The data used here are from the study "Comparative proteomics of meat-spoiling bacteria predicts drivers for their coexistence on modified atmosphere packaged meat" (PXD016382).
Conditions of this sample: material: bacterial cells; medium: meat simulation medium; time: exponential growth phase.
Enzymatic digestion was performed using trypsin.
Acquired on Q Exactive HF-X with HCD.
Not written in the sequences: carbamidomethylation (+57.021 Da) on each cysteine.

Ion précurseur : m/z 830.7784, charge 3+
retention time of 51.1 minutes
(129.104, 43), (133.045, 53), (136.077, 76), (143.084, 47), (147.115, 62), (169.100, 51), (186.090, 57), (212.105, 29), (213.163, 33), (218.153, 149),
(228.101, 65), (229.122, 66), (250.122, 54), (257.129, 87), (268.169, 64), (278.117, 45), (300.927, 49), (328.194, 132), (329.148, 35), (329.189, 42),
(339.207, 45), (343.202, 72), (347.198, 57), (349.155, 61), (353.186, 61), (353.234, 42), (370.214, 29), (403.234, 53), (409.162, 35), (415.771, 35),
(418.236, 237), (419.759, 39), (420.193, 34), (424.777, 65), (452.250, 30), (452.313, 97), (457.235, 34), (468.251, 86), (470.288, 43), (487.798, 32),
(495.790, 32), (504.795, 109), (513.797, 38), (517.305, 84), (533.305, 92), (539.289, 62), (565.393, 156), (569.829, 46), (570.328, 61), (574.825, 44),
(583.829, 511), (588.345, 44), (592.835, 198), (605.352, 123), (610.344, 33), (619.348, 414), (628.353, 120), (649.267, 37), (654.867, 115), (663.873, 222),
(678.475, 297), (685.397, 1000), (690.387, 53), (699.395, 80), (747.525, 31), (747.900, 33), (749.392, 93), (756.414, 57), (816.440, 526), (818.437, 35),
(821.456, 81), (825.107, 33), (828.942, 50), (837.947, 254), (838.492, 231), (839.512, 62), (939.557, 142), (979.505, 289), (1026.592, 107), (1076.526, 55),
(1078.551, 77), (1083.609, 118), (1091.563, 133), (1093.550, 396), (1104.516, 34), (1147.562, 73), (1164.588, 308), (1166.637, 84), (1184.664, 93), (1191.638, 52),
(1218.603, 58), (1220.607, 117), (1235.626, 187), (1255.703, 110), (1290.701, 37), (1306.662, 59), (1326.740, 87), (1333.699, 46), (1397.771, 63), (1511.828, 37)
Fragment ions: 147.115 -> y1 +K; 218.153 -> y2 +A; 347.198 -> y3 +E; 418.236 -> y4 +A; 517.305 -> y5 +V; 588.345 -> y6 +A; 685.397 -> y7 +P; 343.202 -> y7²⁺; 816.440 -> y8 +M; 979.505 -> y9 +Y; 1093.550 -> y10 +N; 1164.588 -> y11 +A; 1235.626 -> y12 +A; 1306.662 -> y13 +A; 353.234 -> b3 +RPV; 565.393 -> b5 +VL; 678.475 -> b6 +L; 419.759 -> b7²⁺ +C; 939.557 -> b8 +T; 1026.592 -> b9 +S; 513.797 -> b9²⁺; 1083.609 -> b10 +G; 1184.664 -> b11 +T; 592.835 -> b11²⁺; 1255.703 -> b12 +A; 628.353 -> b12²⁺; 1326.740 -> b13 +A; 663.873 -> b13²⁺; 1397.771 -> b14 +A; 699.395 -> b14²⁺; 1511.828 -> b15 +N; 756.414 -> b15²⁺; 837.947 -> b16²⁺ +Y; 129.104 -> y1-H2O; 329.189 -> y3-H2O; 570.328 -> y6-H2O; 1076.526 -> y10-NH3; 1147.562 -> y11-NH3; 1218.603 -> y12-NH3; 504.795 -> b9-H2O²⁺; 533.305 -> b10-H2O²⁺; 583.829 -> b11-H2O²⁺; 619.348 -> b12-H2O²⁺; 654.867 -> b13-H2O²⁺; 690.387 -> b14-H2O²⁺; 747.900 -> b15-NH3²⁺; 828.942 -> b16-H2O²⁺; 825.107 -> parent-NH3³⁺; 143.084 -> internal AA; 169.100 -> internal PA; 186.090 -> internal AN; 213.163 -> internal VL; 250.122 -> internal NY-CO; 257.129 -> internal AAN; 268.169 -> internal PAV; 278.117 -> internal NY; 339.207 -> internal PAVA; 349.155 -> internal ANY; 409.162 -> internal NYM; 420.193 -> internal AANY; 468.251 -> internal PAVAE; 539.289 -> internal PAVAEA; 133.045 -> C(cam) immonium; 136.077 -> Y immonium
Likeliest peptide: RPVVLLCTSGTAAANYMPAVAEAK
Match confidence: 0.99
Other contenders: none found
Chemical formula: C108H180N30O33S2; Mass error: +14.6 ppm; Cleavages seen: 20 of 23; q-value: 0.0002; Measured neutral mass: 2489.313 Da; Order taken from the database: R1-V3, V4-L5